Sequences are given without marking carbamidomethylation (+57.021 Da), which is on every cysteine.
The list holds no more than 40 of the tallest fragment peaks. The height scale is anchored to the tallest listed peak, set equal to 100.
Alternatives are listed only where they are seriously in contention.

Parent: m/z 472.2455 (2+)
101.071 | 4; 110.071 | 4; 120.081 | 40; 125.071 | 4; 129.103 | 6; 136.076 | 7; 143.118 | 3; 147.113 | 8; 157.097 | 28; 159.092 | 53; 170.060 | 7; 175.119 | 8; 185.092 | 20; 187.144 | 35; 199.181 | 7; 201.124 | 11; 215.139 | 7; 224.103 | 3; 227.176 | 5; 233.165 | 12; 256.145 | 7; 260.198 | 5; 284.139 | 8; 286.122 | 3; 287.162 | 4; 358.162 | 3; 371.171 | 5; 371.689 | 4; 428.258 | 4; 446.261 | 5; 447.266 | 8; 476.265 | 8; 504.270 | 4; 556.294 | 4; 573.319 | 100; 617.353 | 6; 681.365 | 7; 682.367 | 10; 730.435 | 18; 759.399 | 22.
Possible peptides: {"SPWPGMLR": "firm, 99%"}
Modifications: none
Elemental formula: C43H66N12O10S
Calculated mass: 942.4746 Da
Error: +2.0 ppm
Intensity explained: 54%
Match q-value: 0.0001
Precursor neutral mass: 942.476 Da
Order not fixed by the main ion series: S1-P2, G5-L7
Ion assignments:
mz,ion
175.119,y1
476.265,y4
573.319,y5
287.162,y5²⁺
759.399,y6
185.092,b2
371.171,b3
556.294,y5-NH3
371.689,y6-NH3²⁺
157.097,a2
256.145,int(PW-CO)
284.139,int(PW)
286.122,int(PGM)
159.092,imm(W)

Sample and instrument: Conditions of this sample: organism: Plasmodium falciparum; strain: NF54; extract: streptavidin pull-down of biotinylated proteins; method: nanoLC-MS/MS Orbitrap Exploris 480 DDA positive mode. Digestion was done with trypsin. Tandem mass spectra were obtained by HCD.